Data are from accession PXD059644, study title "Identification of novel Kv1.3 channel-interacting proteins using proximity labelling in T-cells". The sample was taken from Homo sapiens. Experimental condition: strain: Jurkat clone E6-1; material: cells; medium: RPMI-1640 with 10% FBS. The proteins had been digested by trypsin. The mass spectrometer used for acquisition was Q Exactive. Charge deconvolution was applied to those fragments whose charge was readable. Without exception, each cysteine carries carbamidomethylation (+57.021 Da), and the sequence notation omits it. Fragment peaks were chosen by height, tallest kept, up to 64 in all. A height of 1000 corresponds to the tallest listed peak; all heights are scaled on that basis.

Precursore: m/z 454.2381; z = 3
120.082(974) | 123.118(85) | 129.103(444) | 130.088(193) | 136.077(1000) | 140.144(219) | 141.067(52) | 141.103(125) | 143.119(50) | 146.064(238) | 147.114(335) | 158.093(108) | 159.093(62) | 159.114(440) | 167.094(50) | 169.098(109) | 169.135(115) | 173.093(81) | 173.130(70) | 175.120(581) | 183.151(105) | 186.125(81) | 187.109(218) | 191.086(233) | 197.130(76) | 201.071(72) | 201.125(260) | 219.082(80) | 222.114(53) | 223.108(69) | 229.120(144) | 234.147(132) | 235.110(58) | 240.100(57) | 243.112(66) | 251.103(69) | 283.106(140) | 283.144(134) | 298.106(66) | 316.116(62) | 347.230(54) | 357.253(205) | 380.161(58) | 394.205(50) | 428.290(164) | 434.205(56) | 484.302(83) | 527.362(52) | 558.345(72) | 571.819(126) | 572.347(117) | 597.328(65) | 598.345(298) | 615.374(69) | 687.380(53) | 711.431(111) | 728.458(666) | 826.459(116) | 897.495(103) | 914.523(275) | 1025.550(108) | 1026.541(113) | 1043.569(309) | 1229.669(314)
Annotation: 175.120: y1 +R | 615.374: y5 | 728.458: y6 +I | 914.523: y8 +AD | 1043.569: y9 +E | 571.819: y10^2+ +V | 1229.669: y11 +S | 219.082: b2 +MS | 158.093: y1-NH3 | 484.302: y4-NH3 | 598.345: y5-NH3 | 711.431: y6-NH3 | 826.459: y7-NH3 | 897.495: y8-NH3 | 1025.550: y9-H2O | 1026.541: y9-NH3 | 201.071: b2-H2O | 191.086: a2 | 298.106: int(EAD-H2O) | 316.116: int(EAD)
Peptide: MSVEADINGLRR
Estimated confidence: confident
Calculated mass: 1359.6929 Da | Mass error: -0.3 ppm | Intensity explained: 35% | Bonds covered: 7 of 11 | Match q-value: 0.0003 | Observed mass: 1359.692 Da | Order taken from the database: A5-D6, N8-R11